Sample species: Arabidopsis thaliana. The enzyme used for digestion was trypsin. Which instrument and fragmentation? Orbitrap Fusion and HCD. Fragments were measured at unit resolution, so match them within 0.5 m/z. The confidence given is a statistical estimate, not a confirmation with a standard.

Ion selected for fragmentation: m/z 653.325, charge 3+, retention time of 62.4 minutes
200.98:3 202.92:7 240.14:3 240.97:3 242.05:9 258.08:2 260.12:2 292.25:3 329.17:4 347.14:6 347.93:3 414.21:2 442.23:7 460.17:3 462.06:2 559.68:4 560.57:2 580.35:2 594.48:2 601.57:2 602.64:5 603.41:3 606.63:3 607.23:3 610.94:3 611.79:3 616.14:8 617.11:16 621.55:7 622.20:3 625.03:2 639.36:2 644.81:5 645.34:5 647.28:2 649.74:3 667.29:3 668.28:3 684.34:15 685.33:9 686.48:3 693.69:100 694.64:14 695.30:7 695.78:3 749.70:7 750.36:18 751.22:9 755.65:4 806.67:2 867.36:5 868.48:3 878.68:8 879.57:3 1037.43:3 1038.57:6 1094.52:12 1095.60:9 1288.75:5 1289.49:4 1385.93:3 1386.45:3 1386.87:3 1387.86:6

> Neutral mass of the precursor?
(m/z − 1.00728) × 3 = 1956.953 Da.

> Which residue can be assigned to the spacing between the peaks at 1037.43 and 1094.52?
The gap is 57.09, which matches glycine (G), residue mass 57.02.

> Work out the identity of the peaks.
639.36 (y5); 867.36 (y7 +LD); 1037.43 (y9 +GI); 1094.52 (y10 +G); 616.14 (y11 2+ +H); 1288.75 (y12 +G); 644.81 (y12 2+); 693.69 (y13 2+ +P); 750.36 (y14 2+ +I); 878.68 (y17 2+ +GSL); 260.12 (b3 +DSG); 347.14 (b4 +S); 460.17 (b5 +L); 684.34 (y13-H2O 2+); 242.05 (b3-H2O); 329.17 (b4-H2O); 442.23 (b5-H2O); 868.48 (y7 iso1); 1095.60 (y10 iso1)

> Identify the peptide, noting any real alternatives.
DSGSLIPGHGGILDRVDSY
Certainty: near certain, 99%

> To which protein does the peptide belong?
Phosphatidate cytidylyltransferase 4, chloroplastic (CDS4, Q94A03), residues 353 to 371; number of other genes with the same peptide: 5.